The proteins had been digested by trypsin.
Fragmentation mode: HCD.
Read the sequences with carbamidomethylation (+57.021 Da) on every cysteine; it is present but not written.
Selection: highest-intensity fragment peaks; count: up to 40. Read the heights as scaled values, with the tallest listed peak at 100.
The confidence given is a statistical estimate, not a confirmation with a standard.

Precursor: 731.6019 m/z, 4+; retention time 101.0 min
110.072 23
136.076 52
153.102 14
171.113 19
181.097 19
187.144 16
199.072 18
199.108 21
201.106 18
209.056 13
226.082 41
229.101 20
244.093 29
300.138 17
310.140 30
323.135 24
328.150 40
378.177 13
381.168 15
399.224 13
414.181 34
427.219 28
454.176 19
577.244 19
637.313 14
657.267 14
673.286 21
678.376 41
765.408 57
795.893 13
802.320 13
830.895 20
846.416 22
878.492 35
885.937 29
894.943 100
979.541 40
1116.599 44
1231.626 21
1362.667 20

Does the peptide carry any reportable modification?
Modifications to report: none.

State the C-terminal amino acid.
Lysine, written K.

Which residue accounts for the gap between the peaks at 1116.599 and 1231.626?
The distance between the peaks is 115.027, which fits the residue mass of aspartate (D), 115.027.

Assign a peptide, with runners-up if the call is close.
ENPMANYTTIPTEVMDHTISPFMRK
Posterior probability: 0.99

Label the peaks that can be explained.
{"immonium H": 110.072, "immonium Y": 136.076, "PT-28 internal": 171.113, "PT-18 internal": 181.097, "PT internal": 199.108, "PM-28 internal": 201.106, "b2-18": 226.082, "PM internal": 229.101, "b2": 244.093, "PMA internal": 300.138, "PTE-18 internal": 310.140, "b3-18": 323.135, "PTE internal": 328.150, "TISP internal": 399.224, "NPMA internal": 414.181, "PTEV internal": 427.219, "b4-18": 454.176, "PMANY internal": 577.244, "b6": 657.267, "PTEVMD internal": 673.286, "y5": 678.376, "y6": 765.408, "y13(2+)": 795.893, "b7-18": 802.320, "y14(2+)": 846.416, "y7": 878.492, "y15-18(2+)": 885.937, "y15(2+)": 894.943, "y8": 979.541, "y9": 1116.599, "y10": 1231.626, "y11": 1362.667}

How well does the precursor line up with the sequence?
Using the theoretical m/z of 731.6001, one obtains an error of +2.4 ppm.